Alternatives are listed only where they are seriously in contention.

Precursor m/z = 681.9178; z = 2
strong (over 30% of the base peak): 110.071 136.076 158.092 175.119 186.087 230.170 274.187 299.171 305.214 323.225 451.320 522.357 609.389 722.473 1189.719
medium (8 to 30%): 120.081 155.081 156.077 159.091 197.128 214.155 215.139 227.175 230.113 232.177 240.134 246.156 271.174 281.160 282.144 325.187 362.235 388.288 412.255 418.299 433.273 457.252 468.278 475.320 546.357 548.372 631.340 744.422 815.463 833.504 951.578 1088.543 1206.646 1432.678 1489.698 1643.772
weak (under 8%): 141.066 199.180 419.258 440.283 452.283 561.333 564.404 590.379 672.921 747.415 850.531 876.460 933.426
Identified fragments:
a2 158.092
b2 186.087
a3 271.174
b3-H2O 281.160
b3-NH3 282.144
b3 299.171
cleaved tag 305.214
b4 412.255
y1 451.320
y2 522.357
y3 609.389
y4 722.473
y5-NH3 833.504
y5 850.531
y6 951.578
Candidates, best first:
* NALLTQISAK(+304.21): 0.99
Modifications: a TMTpro tag on K10
Formula: C54[13C]7H108N14[15N]2O18
Protein match: Golgb1 protein (Golgb1, B2RWW2)
Species: Mus musculus
Residues whose order the peaks leave open: N1-A2

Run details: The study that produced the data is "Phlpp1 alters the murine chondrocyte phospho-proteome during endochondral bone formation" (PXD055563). The sample analysed here came from Mus musculus. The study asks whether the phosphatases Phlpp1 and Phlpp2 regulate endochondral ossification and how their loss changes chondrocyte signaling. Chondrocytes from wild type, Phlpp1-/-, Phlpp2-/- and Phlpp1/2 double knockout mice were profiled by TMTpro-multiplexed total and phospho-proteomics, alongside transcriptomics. Sample details: material: chondrocytes; extract: total protein (unenriched); fraction: 07. Digestion protease: trypsin. Mass spectrometer used: Orbitrap Fusion Lumos.